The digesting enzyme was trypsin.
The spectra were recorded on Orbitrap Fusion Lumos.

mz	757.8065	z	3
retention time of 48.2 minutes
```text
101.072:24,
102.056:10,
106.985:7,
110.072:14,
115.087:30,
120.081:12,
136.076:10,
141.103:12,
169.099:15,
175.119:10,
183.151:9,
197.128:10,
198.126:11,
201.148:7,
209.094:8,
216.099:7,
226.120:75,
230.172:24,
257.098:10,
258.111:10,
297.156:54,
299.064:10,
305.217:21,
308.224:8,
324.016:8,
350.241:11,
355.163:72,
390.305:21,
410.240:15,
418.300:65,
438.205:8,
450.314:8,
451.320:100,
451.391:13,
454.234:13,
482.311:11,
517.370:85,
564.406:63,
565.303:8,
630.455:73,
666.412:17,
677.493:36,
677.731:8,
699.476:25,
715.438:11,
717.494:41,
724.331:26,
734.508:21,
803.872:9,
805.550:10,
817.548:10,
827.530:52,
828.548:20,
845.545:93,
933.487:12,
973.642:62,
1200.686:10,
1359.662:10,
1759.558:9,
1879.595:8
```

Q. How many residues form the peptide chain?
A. Length: 15 residues.

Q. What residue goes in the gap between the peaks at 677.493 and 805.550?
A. The match is glutamine (Q): gap 128.057, residue mass 128.059.

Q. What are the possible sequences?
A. [TMTpro]-IVISQPQEVPAQLLK[TMTpro]
Confidence in the match: 99%
Runners-up: none found

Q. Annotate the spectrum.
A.
* 101.072 = Imm-Q
* 102.056 = Imm-E
* 141.103 = int PA-CO
* 169.099 = int PA
* 197.128 = int VP
* 198.126 = int QP-CO
* 216.099 = int SQ
* 226.120 = int QP
* 258.111 = int QE
* 297.156 = int PAQ
* 305.217 = intact tag
* 355.163 = int PQE
* 390.305 = a1
* 410.240 = int PAQL
* 418.300 = b1
* 451.320 = y1
* 454.234 = int PQEV
* 517.370 = b2
* 564.406 = y2
* 630.455 = b3
* 677.493 = y3
* 699.476 = b4-H2O
* 805.550 = y4
* 817.548 = a5
* 827.530 = b5-H2O
* 845.545 = b5
* 973.642 = y6